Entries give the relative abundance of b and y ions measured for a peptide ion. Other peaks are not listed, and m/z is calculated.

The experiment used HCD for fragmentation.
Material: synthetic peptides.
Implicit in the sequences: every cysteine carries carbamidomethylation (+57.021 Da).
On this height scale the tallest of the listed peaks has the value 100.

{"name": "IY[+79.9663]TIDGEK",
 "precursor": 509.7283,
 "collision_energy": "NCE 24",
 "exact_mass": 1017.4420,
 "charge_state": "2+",
 "productMz": [147.11,276.16,333.18,357.12,448.20,458.17,561.29,571.25,662.34,686.28,743.30,872.34,905.37],
 "I": [20,3,49,72,19,21,13,9,98,24,3,4,100],
 "annotation": ["y1","y2","y3","b2","y4","b3","y5","b4","y6","b5","b6","b7","y7"]}

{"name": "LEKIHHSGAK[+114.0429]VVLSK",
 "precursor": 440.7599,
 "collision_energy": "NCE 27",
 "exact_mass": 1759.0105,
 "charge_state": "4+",
 "productMz": [147.11,223.65,234.14,243.13,273.19,347.23,379.72,405.89,423.24,438.91,446.30,451.75,463.94,471.94,484.31,487.26,506.64,545.37,570.33,608.33,621.37,638.86,657.87,695.40,707.40,758.43,973.52],
 "I": [29,7,74,19,3,93,11,13,8,13,100,4,3,7,8,16,18,47,4,23,17,4,22,5,6,4,5],
 "annotation": ["y1","y4^2+","y2","b2","y5^2+","y3","b6^2+","b10^3+","b7^2+","b11^3+","y4","b8^2+","y12^3+","b12^3+","b4","b9^2+","y13^3+","y5","y10^2+","b10^2+","b5","y11^2+","b11^2+","y12^2+","b12^2+","b6","b9"]}

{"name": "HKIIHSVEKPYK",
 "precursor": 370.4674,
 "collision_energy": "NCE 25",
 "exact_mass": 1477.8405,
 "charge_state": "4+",
 "productMz": [147.11,204.12,266.16,310.18,315.20,329.85,358.71,379.25,382.22,390.56,407.23,408.25,425.74,444.92,447.93,472.77,492.33,494.27,535.32,536.82,550.81,629.39,664.37],
 "I": [17,70,13,39,65,13,30,9,9,9,100,30,35,9,13,61,13,22,9,13,4,4,22],
 "annotation": ["y1","y3^2+","b2","y2","b5^2+","y8^3+","b6^2+","b3","y6^2+","b10^3+","y3","b7^2+","y7^2+","b11^3+","y11^3+","b8^2+","b4","y8^2+","y4","b9^2+","y9^2+","b5","y5"]}

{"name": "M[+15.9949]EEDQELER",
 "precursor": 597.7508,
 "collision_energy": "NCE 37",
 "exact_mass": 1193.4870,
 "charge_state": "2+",
 "productMz": [175.12,277.09,304.16,406.13,417.25,546.29,674.35,789.37,918.42,1047.46],
 "I": [81,32,46,16,47,49,75,97,100,34],
 "annotation": ["y1","b2","y2","b3","y3","y4","y5","y6","y7","y8"]}

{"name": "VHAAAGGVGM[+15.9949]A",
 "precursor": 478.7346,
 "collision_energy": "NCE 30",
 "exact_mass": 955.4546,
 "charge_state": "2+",
 "productMz": [237.09,237.13,282.65,294.11,308.17,332.18,360.69,379.21,393.18,434.21,450.25,507.27,564.29,578.26,649.30,663.36,720.38,867.41],
 "I": [27,38,2,31,17,15,35,10,3,11,13,5,45,1,3,34,100,2],
 "annotation": ["y2","b2","b7^2+","y3","b3","b8^2+","b9^2+","b4","y4","b10^2+","b5","b6","b7","y7","y8","b8","b9","b10"]}

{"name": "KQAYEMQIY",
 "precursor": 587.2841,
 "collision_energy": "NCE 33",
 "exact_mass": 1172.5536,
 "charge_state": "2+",
 "productMz": [182.08,257.16,295.17,310.66,328.20,376.18,440.21,491.26,496.75,620.30,751.34,879.40,992.49],
 "I": [92,7,33,5,11,4,2,15,1,100,64,95,16],
 "annotation": ["y1","b2","y2","b5^2+","b3","b6^2+","b7^2+","b4","b8^2+","b5","b6","b7","b8"]}

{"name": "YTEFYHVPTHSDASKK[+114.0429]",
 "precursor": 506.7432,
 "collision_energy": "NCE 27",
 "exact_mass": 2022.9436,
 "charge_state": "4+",
 "productMz": [265.12,389.25,421.18,440.89,443.72,470.71,476.28,495.25,541.23,542.77,544.27,547.32,587.28,592.31,620.97,660.84,662.35,742.37,749.38,815.90,841.35,886.44,1084.54],
 "I": [12,2,3,6,8,1,3,9,3,44,18,8,54,18,100,14,7,10,19,13,2,2,9],
 "annotation": ["b2","y2","b6^2+","y11^3+","y7^2+","b7^2+","y3","y12^3+","b4","y9^2+","y13^3+","y4","y14^3+","y10^2+","y15^3+","y11^2+","y5","y12^2+","y6","y13^2+","b6","y7","y9"]}

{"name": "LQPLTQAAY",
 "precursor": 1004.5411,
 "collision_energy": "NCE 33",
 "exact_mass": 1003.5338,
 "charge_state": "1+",
 "productMz": [182.08,242.15,253.12,324.16,339.20,452.21,452.29,553.26,553.33,666.35,681.39,752.43,763.40,823.47],
 "I": [12,92,9,5,30,16,12,9,17,3,11,17,100,9],
 "annotation": ["y1","b2","y2","y3","b3","y4","b4","y5","b5","y6","b6","b7","y7","b8"]}

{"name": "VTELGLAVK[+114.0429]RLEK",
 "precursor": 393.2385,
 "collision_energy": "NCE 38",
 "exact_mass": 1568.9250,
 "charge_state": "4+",
 "productMz": [147.11,201.12,276.16,330.17,389.24,394.24,443.78,479.30,500.27,535.84,545.34,564.35,620.89,783.46,787.48,886.55,957.58,1070.67,1127.69],
 "I": [65,29,16,9,7,14,44,80,11,20,36,29,8,16,100,54,70,10,14],
 "annotation": ["y1","b2","y2","b3","y3","y5^2+","y6^2+","y7^2+","b5","y8^2+","y4","y9^2+","y10^2+","b8","y5","y6","y7","y8","y9"]}

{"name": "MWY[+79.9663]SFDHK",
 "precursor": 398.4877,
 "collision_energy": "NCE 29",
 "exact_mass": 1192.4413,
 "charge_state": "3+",
 "productMz": [142.59,147.11,284.17,318.13,399.20,438.67,531.71,546.27,561.16,633.30,648.19,876.33],
 "I": [22,45,100,15,39,46,15,21,18,53,6,43],
 "annotation": ["y2^2+","y1","y2","b2","y3","y6^2+","y7^2+","y4","b3","y5","b4","y6"]}